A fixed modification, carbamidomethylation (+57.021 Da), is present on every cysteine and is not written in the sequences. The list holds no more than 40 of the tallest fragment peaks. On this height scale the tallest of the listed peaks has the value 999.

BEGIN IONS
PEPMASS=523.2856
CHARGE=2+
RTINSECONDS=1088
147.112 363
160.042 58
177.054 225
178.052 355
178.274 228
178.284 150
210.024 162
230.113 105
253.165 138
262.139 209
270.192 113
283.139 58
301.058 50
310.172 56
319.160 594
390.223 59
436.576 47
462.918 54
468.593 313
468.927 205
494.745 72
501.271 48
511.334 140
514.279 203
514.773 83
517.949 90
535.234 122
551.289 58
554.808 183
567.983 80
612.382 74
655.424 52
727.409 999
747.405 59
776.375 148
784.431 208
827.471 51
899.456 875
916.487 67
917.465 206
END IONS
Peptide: LRIQTDGDK
Confidence: secure, 99%
Molecular formula: C43H76N14O16 | Calculated monoisotopic mass: 1044.5564 Da | Error: +0.3 ppm | Intensity explained: 59% | Backbone bonds with an ion: 6 of 8 | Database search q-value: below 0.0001 | Order not fixed by the main ion series: L1-R2, I3-Q4
Fragment annotation: 147.112 -> y1; 230.113 -> QT internal; 253.165 -> b2-NH3; 262.139 -> y2; 270.192 -> b2; 319.160 -> y3; 511.334 -> b4; 514.279 -> precursor-H2O²⁺; 514.773 -> precursor-NH3²⁺; 535.234 -> y5; 612.382 -> b5; 727.409 -> b6; 776.375 -> y7; 784.431 -> b7; 899.456 -> b8

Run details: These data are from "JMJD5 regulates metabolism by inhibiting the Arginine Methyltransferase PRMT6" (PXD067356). Species in the dataset: Homo sapiens and Mus musculus. Sample conditions: genotype: JMJD5 catalytically dead mutant. Peptides were generated by digestion with trypsin. Fragment spectra were generated by HCD and measured on Orbitrap Fusion Lumos.